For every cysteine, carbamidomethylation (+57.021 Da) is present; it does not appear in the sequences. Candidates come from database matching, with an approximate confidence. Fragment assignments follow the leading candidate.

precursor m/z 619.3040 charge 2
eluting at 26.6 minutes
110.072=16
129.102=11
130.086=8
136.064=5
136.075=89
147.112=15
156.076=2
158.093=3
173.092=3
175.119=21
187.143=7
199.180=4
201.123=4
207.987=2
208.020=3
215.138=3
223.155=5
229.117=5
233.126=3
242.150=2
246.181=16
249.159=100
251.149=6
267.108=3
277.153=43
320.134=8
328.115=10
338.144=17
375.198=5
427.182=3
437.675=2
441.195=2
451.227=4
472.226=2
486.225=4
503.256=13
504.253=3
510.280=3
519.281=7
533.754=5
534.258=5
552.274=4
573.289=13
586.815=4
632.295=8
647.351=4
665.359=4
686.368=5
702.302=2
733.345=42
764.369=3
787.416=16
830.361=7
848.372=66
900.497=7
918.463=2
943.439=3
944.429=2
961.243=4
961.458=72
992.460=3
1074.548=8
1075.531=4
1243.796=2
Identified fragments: Y immonium = 136.075, y1-NH3 = 158.093, y1 = 175.119, int(LD-CO) = 201.123, int(LD) = 229.117, a2 = 249.159, b2 = 277.153, y3 = 375.198, y8-H2O++ = 472.226, y4-NH3 = 486.225, y4 = 503.256, y5 = 632.295, y6 = 733.345, y7-H2O = 830.361, y7 = 848.372, y8-H2O = 943.439, y8-NH3 = 944.429, y8 = 961.458, y9 = 1074.548
Candidate peptides:
- YLLDTEQAER (confidence 0.45)
- YLIDTEQAER (confidence 0.45)
Measured neutral mass: 1236.593 Da

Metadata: Digestion protease: trypsin. Instrument and fragmentation method: Q Exactive, HCD.